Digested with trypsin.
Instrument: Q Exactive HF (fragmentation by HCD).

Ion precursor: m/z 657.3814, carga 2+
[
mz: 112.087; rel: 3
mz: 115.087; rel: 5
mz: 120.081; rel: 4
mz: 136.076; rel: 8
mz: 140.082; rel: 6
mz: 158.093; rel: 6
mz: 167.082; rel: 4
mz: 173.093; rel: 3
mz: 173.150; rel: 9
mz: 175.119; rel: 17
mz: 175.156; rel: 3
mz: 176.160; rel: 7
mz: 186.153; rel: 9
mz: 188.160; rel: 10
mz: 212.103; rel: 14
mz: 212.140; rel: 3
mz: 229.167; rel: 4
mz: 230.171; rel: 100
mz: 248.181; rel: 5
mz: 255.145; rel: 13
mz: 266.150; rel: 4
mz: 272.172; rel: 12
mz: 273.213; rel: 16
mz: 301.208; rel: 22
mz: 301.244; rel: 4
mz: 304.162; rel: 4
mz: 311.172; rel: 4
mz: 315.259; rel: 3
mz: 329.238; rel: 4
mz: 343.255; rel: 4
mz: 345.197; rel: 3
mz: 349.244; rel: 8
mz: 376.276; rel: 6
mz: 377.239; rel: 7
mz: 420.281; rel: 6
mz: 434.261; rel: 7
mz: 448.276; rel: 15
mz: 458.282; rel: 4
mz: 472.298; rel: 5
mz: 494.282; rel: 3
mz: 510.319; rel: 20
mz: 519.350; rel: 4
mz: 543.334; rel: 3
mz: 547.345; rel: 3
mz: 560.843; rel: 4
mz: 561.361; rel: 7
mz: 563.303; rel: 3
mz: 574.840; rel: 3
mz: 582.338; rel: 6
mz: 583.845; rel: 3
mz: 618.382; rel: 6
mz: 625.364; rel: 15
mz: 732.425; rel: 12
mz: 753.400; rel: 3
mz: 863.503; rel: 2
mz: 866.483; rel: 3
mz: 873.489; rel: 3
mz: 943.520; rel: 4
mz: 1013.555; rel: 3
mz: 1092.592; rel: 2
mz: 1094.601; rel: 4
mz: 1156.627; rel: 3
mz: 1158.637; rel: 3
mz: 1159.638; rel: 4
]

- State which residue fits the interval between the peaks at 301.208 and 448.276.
  It works out to 147.068, which fits phenylalanine (F) (residue mass 147.068).

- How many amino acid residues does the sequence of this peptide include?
  10 residues.

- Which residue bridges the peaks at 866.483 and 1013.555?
  The match is phenylalanine (F): gap 147.072, residue mass 147.068.

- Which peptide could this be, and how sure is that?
  [TMT6plex]-AFIGNPNVPR
Probability correct: 99%

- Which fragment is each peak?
  112.09 imm R-17, 120.08 imm F, 158.09 y1-17, 175.12 y1, 230.17 intact tag, 255.15 y2-17, 272.17 y2, 273.21 a1, 301.21 b1, 311.17 int(PNV), 420.28 a2, 448.28 b2, 561.36 b3, 582.34 y5, 618.38 b4, 732.43 b5, 753.40 y7, 866.48 y8, 943.52 b7, 1013.56 y9

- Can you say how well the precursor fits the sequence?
  Taking 657.3800 as the calculated m/z, the error equals +2.1 ppm.